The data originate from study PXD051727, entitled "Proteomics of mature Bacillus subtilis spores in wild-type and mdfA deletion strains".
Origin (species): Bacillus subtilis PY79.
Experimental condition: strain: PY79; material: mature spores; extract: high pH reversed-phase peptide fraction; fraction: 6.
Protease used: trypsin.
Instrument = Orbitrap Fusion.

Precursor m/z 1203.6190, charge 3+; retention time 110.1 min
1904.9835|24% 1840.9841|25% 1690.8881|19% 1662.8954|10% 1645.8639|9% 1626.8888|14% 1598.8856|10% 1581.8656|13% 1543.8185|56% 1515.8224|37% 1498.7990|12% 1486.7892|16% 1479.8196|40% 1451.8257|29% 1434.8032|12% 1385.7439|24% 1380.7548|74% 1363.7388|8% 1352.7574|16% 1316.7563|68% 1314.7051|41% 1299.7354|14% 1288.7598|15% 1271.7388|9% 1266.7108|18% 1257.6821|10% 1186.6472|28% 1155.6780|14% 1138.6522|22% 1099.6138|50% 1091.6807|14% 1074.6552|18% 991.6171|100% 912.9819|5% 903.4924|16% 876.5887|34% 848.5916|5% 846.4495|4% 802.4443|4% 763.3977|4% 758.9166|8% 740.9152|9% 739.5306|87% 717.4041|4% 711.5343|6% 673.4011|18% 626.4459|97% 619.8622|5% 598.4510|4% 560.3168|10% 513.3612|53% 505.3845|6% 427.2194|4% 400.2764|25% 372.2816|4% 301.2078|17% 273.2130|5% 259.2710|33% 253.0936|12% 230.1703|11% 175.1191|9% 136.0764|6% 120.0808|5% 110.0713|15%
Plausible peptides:
* [+229.1629]-AVLLIHDM[+15.9949]QNYFVDAFTAGASPVTELSANIR, 90%
PTMs: a TMT 6/10/11-plex tag on the N-terminus and oxidation on M8
Calculated mass: 3607.8548 Da
Precursor error: -5.4 ppm
Share of listed intensity explained: 84%
Bond coverage: 24 of 30
Species: Bacillus subtilis
Stretches of unproven order: V13-D14, A15-F16, P22-V23, S27-I30
Fragment annotation:
1904.9835|24% [b14] 1840.9841|25% [b14-CH4SO] 1690.8881|19% [b12] 1662.8954|10% [a12] 1645.8639|9% [?] 1626.8888|14% [b12-CH4SO] 1598.8856|10% [?] 1581.8656|13% [?] 1543.8185|56% [b11] 1515.8224|37% [a11] 1498.7990|12% [?] 1486.7892|16% [y15] 1479.8196|40% [b11-CH4SO] 1451.8257|29% [?] 1434.8032|12% [?] 1385.7439|24% [y14] 1380.7548|74% [b10] 1363.7388|8% [b10-NH3] 1352.7574|16% [a10] 1316.7563|68% [b10-CH4SO] 1314.7051|41% [y13] 1299.7354|14% [?] 1288.7598|15% [?] 1271.7388|9% [?] 1266.7108|18% [b9] 1257.6821|10% [y12] 1186.6472|28% [y11] 1155.6780|14% [?] 1138.6522|22% [b8] 1099.6138|50% [y10] 1091.6807|14% [?] 1074.6552|18% [b8-CH4SO] 991.6171|100% [b7] 912.9819|5% [?] 903.4924|16% [y8] 876.5887|34% [b6] 848.5916|5% [a6] 846.4495|4% [?] 802.4443|4% [y7] 763.3977|4% [?] 758.9166|8% [?] 740.9152|9% [?] 739.5306|87% [b5] 717.4041|4% [?] 711.5343|6% [a5] 673.4011|18% [y6] 626.4459|97% [b4] 619.8622|5% [?] 598.4510|4% [a4] 560.3168|10% [y5] 513.3612|53% [b3] 505.3845|6% [?] 427.2194|4% [internal PVTE] 400.2764|25% [b2] 372.2816|4% [a2] 301.2078|17% [b1] 273.2130|5% [a1] 259.2710|33% [?] 253.0936|12% [internal HD] 230.1703|11% [intact tag] 175.1191|9% [y1] 136.0764|6% [immonium Y] 120.0808|5% [immonium F] 110.0713|15% [immonium H]